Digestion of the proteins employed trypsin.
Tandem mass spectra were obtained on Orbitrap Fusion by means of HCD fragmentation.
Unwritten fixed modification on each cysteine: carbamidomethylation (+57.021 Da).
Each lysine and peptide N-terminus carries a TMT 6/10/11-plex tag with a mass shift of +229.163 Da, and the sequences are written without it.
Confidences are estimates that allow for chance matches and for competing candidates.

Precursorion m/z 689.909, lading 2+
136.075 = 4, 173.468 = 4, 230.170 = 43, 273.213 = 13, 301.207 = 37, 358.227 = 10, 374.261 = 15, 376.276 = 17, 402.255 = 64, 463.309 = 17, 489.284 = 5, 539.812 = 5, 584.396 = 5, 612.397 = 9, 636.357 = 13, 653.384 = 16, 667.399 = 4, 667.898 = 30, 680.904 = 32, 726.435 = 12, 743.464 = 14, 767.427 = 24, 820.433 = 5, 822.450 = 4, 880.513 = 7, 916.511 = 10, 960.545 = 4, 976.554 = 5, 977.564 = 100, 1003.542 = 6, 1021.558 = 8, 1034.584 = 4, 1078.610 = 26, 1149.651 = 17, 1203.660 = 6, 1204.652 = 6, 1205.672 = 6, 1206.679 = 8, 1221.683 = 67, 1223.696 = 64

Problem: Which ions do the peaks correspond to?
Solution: whole tag (230.17) | a1 (273.21) | b1 (301.21) | a2 (374.26) | y1 (376.28) | b2 (402.26) | y2 (463.31) | y6(2+) (489.28) | y7(2+) (539.81) | a4 (584.40) | b4 (612.40) | y3-NH3 (636.36) | y3 (653.38) | parent-H2O(2+) (680.90) | b5 (726.44) | y4 (767.43) | y5 (880.51) | b6 (916.51) | y6-NH3 (960.55) | y6 (977.56) | b7 (1003.54) | y7 (1078.61)

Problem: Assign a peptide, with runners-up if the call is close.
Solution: ATPLNW[Trp->Kynurenin]SK 90%

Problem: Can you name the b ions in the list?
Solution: b1, b2, b4, b5, b6 and b7.

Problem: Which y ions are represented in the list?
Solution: y1, y2, y3, y4, y5, y6 and y7.